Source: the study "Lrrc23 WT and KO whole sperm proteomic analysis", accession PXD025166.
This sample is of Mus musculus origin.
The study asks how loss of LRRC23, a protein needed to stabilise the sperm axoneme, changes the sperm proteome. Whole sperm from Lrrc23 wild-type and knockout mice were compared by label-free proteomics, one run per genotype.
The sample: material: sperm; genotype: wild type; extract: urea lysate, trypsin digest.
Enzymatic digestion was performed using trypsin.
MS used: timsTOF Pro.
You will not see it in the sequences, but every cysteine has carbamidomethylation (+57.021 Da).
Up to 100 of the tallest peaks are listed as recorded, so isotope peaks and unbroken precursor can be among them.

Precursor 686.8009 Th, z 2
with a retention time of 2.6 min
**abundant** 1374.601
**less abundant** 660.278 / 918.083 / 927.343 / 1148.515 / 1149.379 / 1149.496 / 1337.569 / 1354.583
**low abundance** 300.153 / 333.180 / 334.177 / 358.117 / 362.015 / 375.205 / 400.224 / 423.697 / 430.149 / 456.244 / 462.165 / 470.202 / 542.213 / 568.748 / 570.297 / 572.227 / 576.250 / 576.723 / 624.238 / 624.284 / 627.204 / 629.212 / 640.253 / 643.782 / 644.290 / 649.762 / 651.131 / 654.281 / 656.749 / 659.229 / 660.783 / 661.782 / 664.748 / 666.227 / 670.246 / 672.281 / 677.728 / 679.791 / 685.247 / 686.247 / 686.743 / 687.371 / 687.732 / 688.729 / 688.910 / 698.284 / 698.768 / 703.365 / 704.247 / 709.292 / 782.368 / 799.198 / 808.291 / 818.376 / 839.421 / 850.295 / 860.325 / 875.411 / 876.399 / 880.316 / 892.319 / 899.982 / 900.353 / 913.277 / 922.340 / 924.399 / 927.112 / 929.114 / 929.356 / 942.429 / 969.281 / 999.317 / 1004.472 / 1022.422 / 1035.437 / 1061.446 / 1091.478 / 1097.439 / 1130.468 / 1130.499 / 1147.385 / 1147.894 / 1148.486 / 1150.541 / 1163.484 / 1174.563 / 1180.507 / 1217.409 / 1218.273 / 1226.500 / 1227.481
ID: SHGSEGDGAEIGEK (prob. 0.99)
Modified residues: none | Molecular formula: C54H85N17O25 | Backbone bonds with an ion: 10 of 13 | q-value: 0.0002 | From protein: Cytoplasmic dynein 2 light intermediate chain 1 (Dync2li1, Q8K0T2) | Residues: 19-32 | Organism: Mus musculus | Precursor neutral mass: 1371.587 Da | Order taken from the database: S1-H2, G8-E10
Ions assigned: [(333.180, "y3"), (670.246, "b7"), (703.365, "y7"), (818.376, "y8"), (875.411, "y9"), (927.343, "b10"), (1004.472, "y10"), (1022.422, "b11-18"), (1091.478, "y11"), (1097.439, "b12"), (1130.499, "y12-18"), (1148.515, "y12"), (1226.500, "b13")]